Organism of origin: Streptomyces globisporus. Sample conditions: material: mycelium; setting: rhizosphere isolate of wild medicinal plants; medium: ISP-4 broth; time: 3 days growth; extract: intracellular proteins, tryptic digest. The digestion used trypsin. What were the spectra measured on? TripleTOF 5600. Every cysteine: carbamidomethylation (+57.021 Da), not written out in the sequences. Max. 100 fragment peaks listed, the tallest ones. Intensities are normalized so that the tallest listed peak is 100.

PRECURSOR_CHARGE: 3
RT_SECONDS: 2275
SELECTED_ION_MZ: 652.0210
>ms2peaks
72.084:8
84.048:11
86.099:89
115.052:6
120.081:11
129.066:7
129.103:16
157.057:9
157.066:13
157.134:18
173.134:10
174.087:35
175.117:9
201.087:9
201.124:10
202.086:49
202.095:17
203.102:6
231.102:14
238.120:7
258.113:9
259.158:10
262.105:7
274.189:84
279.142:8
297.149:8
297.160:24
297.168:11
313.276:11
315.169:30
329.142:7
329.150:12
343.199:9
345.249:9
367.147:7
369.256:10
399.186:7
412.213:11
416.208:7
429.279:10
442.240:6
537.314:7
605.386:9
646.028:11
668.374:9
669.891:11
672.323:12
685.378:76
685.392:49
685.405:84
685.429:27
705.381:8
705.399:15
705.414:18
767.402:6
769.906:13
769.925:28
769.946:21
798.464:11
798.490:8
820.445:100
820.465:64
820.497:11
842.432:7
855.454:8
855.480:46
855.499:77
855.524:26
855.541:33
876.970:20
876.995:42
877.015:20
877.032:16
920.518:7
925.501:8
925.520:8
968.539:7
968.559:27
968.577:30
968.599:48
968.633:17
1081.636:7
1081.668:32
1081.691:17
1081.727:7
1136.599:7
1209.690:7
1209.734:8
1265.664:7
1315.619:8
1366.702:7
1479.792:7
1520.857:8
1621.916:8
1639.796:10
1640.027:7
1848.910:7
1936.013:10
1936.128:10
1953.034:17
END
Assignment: NSLTEAEQLLGIPAKDVR
Match confidence: almost certain, 99%
Chemical formula: C84H144N24O29
Share of listed intensity explained: 47%
Backbone bonds with an ion: 16 of 17
Protein: Xaa-Pro aminopeptidase (SGL43_03984, A0ABM9H046)
Protein positions: 157-174
Species: Streptomyces globisporus
Order taken from the database: K15-D16
Identified fragments: L/I immonium 86.099 | a(2) 174.087 | y(1) 175.117 | int. EA 201.087 | int. SL 201.124 | b(2) 202.086 | y(4)++ 259.158 | y(2) 274.189 | b(3)-H2O 297.160 | b(3) 315.169 | y(6)++ 343.199 | b(4)-NH3 399.186 | b(4) 416.208 | precursor-H2O+++ 646.028 | y(6)-NH3 668.374 | y(12)++ 669.891 | y(6) 685.405 | y(13)++ 705.414 | y(14)++ 769.925 | y(7) 798.490 | y(15)++ 820.445 | y(8) 855.499 | y(16)++ 876.995 | y(17)++ 920.518 | y(9) 968.599 | y(10) 1081.668 | y(11) 1209.734 | b(13) 1366.702 | y(14)-H2O 1520.857 | y(15)-H2O 1621.916